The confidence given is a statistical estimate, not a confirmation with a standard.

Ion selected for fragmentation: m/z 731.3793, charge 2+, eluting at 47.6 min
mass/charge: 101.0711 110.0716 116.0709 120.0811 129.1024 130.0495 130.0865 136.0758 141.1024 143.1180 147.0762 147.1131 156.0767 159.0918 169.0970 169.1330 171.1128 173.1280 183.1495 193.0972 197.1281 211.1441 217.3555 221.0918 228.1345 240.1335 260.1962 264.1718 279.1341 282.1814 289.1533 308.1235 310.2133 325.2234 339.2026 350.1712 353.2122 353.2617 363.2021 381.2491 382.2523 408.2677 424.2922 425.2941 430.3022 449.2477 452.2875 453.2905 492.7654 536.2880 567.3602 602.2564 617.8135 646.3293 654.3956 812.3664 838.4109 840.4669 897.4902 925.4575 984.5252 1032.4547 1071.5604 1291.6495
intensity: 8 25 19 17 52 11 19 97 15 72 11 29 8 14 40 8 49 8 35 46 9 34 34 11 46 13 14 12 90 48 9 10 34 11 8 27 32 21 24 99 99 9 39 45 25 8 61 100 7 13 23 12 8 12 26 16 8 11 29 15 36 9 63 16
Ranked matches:
1. GLGYSSGWSHGLIK, 0.99
Chemical formula: C67H100N18O19
Intensity explained: 38%
Cleavages seen: 11 of 13
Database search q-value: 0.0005
Source protein: Uncharacterized protein (HERILL_LOCUS8684, A0A7R8URU7)
Position in protein: 562-575
Fragment assignments: 147.11: y_1, 260.20: y_2, 430.30: y_4, 567.36: y_5, 654.40: y_6, 840.47: y_7, 897.49: y_8, 449.25: y_8^2, 984.53: y_9, 492.77: y_9^2, 1071.56: y_10, 536.29: y_10^2, 617.81: y_11^2, 1291.65: y_12, 646.33: y_12^2, 171.11: b_2, 228.13: b_3, 1032.45: b_10, 129.10: y_1-H2O, 130.09: y_1-NH3, 143.12: a_2, 308.12: int GYS, 110.07: immonium H, 136.08: immonium Y, 159.09: immonium W

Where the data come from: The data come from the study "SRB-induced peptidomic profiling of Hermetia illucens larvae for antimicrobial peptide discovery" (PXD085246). Sample source (organism): Hermetia illucens. The sample: material: whole larvae; time: fifth-instar larvae, 24 h after challenge; treatment: untreated control; extract: 8 M urea lysate, ultrafiltration filtrate (peptides). Protease digestion: not performed. Spectra were recorded on Q Exactive HF-X using HCD fragmentation.